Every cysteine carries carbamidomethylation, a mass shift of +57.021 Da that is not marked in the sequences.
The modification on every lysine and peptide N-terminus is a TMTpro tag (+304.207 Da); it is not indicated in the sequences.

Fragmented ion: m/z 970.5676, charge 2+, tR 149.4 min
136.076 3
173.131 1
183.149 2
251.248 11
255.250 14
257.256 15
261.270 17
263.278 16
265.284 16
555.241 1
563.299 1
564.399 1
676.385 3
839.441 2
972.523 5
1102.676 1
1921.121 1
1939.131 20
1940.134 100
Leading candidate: EELYMPPLVIK, 0.90
Molecular formula: C79[13C]14H152N14[15N]4O23S; Calculated mass: 1939.1350 Da; Precursor error: -7.4 ppm; Intensity explained: 48%; Bond coverage: 4 of 10; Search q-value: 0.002; Order taken from the database: E1-E2, M5-V9, I10-K11
Identified fragments: 136.076 (Imm-Y) | 563.299 (b_2+) | 564.399 (y_2+) | 676.385 (b_3+) | 839.441 (b_4+) | 1940.134 (parent+)

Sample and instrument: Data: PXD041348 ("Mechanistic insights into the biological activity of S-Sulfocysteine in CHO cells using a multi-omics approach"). The sample was sourced from Cricetulus griseus. Sample details: run type: fraction series; strain: CHO-K1 GS; material: cells; extract: tryptic peptides, high pH reversed-phase fraction; fraction: fraction 3. Digestion of the proteins employed trypsin. MS used: timsTOF Pro.